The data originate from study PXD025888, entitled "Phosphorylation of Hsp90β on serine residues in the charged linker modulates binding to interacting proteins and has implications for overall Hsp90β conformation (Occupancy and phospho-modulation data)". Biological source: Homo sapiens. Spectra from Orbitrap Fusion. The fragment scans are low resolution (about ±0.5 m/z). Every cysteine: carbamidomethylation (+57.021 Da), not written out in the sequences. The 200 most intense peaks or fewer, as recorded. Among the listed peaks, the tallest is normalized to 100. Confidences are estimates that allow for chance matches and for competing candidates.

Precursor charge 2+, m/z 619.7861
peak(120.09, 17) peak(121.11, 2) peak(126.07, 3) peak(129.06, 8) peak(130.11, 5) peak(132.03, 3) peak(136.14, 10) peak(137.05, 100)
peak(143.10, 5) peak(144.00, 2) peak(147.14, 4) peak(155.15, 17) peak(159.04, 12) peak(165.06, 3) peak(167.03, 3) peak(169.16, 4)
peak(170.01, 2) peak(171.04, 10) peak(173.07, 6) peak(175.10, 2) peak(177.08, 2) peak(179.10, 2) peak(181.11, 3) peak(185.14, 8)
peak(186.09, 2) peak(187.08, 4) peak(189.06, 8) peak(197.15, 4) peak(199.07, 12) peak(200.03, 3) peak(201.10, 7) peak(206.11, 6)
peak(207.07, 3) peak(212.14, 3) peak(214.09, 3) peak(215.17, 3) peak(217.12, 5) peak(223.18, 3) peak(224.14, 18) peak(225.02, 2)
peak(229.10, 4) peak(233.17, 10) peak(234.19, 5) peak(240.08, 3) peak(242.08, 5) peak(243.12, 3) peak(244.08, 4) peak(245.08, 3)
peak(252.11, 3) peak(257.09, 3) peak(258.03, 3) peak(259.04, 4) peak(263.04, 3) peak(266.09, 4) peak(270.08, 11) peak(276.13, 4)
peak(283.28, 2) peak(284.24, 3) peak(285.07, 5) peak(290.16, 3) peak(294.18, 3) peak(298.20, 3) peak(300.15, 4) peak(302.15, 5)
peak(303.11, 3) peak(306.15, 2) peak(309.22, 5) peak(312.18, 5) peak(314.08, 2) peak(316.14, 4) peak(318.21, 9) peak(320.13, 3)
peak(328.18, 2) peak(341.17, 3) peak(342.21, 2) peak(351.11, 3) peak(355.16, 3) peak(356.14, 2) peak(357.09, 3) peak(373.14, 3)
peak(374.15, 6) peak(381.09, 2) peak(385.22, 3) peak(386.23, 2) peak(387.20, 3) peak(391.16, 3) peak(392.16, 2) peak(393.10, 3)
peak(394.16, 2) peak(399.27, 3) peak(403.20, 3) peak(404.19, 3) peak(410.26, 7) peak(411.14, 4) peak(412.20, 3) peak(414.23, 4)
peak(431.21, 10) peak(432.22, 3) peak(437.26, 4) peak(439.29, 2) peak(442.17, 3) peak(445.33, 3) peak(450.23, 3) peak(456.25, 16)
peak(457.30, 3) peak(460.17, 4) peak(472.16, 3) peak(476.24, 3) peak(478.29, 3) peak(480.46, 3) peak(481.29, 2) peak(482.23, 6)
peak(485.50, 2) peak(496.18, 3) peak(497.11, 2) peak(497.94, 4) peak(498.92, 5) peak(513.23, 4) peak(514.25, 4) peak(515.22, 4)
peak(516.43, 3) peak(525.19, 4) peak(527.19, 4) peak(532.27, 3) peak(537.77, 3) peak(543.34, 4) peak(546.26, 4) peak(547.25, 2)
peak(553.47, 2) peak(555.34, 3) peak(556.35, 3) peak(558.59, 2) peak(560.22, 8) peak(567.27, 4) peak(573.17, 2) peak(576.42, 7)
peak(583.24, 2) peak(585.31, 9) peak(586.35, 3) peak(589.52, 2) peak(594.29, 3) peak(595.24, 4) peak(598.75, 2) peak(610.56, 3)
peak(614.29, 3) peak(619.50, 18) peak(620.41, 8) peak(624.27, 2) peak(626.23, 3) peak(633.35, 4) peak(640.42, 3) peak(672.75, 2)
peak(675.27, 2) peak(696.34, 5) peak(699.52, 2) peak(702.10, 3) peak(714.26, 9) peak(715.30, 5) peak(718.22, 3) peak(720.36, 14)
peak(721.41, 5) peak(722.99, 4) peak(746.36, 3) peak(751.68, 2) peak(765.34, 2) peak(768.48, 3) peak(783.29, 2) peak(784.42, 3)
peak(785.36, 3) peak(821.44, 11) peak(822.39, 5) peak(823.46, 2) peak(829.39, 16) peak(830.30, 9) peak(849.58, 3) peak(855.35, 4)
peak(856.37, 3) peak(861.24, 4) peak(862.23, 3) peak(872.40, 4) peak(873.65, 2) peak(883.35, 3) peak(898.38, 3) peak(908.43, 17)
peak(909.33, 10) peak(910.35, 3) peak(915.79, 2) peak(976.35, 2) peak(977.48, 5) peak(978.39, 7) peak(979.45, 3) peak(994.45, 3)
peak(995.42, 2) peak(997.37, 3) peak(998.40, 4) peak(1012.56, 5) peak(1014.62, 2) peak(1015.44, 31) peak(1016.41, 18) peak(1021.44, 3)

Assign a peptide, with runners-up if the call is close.
1. SK[Label:13C(6)15N(2)]WDEEWDK[Label:13C(6)15N(2)] (0.99)

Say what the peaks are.
155.15  y1
270.08  y2
456.25  y3
585.31  y4
714.26  y5
829.39  y6
1015.44  y7
224.14  b2
410.26  b3
137.05  y1-H2O
206.11  b2-H2O
765.34  b6-H2O
159.04  imm(W)
457.30  y3 M+1
586.35  y4 M+1
715.30  y5 M+1
830.30  y6 M+1
1016.41  y7 M+1

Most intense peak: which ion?
That peak, m/z 137.05, is y1-H2O: the last residue (K), charge 1+ after loss of water.

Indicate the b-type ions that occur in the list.
b2 and b3.